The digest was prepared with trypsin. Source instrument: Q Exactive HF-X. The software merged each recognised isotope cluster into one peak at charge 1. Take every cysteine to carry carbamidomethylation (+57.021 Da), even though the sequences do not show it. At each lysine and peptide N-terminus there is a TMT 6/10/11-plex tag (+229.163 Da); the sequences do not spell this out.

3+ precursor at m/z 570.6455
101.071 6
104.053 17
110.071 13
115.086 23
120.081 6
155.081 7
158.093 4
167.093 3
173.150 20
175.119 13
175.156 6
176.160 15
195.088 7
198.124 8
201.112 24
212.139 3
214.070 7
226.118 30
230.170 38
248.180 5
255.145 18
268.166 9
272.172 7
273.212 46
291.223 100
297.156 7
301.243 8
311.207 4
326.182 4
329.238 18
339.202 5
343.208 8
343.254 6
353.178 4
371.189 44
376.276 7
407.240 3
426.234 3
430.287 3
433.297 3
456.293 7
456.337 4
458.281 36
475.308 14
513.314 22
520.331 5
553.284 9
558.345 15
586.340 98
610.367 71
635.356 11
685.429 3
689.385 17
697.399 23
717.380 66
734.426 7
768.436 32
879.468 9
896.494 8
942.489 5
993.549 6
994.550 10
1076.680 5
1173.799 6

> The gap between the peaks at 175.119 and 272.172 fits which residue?
The gap amounts to 97.053; the matching residue is proline (P) at residue mass 97.053.

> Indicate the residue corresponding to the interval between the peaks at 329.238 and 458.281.
Observed 129.043, residue mass 129.043, matched to glutamate (E).

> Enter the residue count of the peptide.
Residue count: 14.

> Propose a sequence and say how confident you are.
1. VEQMPQASPGLAPR, probability 99%

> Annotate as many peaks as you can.
| m/z | ion |
|---|---|
| 101.071 | immonium Q |
| 104.053 | immonium M |
| 155.081 | int. PG |
| 158.093 | y1-NH3 |
| 175.119 | y1 |
| 198.124 | int. PQ-CO |
| 226.118 | int. PQ |
| 230.170 | intact tag |
| 255.145 | y2-NH3 |
| 268.166 | int. PGL |
| 272.172 | y2 |
| 297.156 | int. PQA |
| 301.243 | a1 |
| 326.182 | y3-NH3 |
| 329.238 | b1 |
| 339.202 | int. PGLA |
| 343.208 | y3 |
| 430.287 | a2 |
| 456.293 | y4 |
| 458.281 | b2 |
| 513.314 | y5 |
| 558.345 | a3 |
| 586.340 | b3 |
| 610.367 | y6 |
| 689.385 | a4 |
| 697.399 | y7 |
| 717.380 | b4 |
| 768.436 | y8 |
| 879.468 | y9-NH3 |
| 896.494 | y9 |
| 942.489 | b6 |
| 993.549 | y10 |

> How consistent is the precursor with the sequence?
Error in ppm: +0.8 (calculated m/z 570.6451).

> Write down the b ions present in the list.
b1, b2, b3, b4 and b6.

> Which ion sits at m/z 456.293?
m/z 456.293 = y4; the last 4 residues (LAPR), charge 1+.